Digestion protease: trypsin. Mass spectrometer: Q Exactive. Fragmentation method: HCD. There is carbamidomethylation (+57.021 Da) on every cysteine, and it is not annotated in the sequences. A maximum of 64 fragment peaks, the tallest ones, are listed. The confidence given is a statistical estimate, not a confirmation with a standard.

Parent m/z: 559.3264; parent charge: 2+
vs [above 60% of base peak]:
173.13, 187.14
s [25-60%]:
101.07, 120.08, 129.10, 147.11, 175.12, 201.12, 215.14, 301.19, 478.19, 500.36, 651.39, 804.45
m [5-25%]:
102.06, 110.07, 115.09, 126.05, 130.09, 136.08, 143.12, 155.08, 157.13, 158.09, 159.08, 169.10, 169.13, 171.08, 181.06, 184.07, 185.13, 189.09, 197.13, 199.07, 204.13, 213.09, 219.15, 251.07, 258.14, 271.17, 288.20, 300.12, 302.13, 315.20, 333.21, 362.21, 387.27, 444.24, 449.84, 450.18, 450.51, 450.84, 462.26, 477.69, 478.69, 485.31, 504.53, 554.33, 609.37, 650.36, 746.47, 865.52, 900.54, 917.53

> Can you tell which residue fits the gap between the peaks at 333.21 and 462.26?
The gap amounts to 129.05; the matching residue is glutamate (E) at residue mass 129.04.

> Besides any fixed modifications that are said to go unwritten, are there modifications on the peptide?
None to report.

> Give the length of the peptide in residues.
11 residues in total.

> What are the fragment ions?
| m/z | ion |
|---|---|
| 102.06 | immonium E |
| 129.10 | y1-H2O |
| 130.09 | y1-NH3 |
| 147.11 | y1 |
| 173.13 | a2 |
| 201.12 | b2 |
| 315.20 | y3-H2O |
| 333.21 | y3 |
| 444.24 | y4-H2O |
| 462.26 | y4 |
| 804.45 | y8 |
| 917.53 | y9 |

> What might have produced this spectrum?
1. SIIGTALEVSK (prob. 99%)

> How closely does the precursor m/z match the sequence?
Calculation gives m/z 559.3268, hence an error of -0.7 ppm.

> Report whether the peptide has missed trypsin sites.
None present.

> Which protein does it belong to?
phosphoglucomutase (alpha-D-glucose-1,6-bisphosphate-dependent) (D9Q98_001983, A0A9D4TVC9), residues 595 to 605.

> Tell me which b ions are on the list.
b2.